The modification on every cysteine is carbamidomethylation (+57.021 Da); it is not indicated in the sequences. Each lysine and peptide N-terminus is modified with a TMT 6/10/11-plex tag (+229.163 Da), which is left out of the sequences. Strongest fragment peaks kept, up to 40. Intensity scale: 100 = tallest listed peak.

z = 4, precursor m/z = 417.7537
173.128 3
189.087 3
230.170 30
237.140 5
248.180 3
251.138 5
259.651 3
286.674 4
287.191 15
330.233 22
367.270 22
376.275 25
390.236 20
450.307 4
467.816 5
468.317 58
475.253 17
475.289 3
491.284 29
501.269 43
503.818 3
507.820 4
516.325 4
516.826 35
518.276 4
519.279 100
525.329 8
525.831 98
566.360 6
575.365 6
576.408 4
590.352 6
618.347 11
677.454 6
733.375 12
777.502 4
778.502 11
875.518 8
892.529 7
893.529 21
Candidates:
- GMTVDTTKK (99%)
Chemical formula: C64[13C]12H133N14[15N]3O21S; Precursor error: -2.4 ppm; Cleavages seen: 6 of 8; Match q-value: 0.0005; Taxon: Chaetomium thermophilum; Observed mass: 1666.986 Da; Order taken from the database: M2-T3
Annotated peaks:
376.275 → y1
367.270 → y2²⁺
468.317 → y4²⁺
525.831 → y5²⁺
575.365 → y6²⁺
287.191 → b1
519.279 → b3
618.347 → b4
733.375 → b5
516.826 → y5-H2O²⁺
566.360 → y6-H2O²⁺
501.269 → b3-H2O
390.236 → a2
491.284 → a3
590.352 → a4
230.170 → intact tag

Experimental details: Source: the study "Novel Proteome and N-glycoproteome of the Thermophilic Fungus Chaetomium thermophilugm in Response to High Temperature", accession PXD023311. Source organism: Thermochaetoides thermophila. Digestion of the proteins employed trypsin. Fragment spectra were generated by HCD and measured on Q Exactive Plus.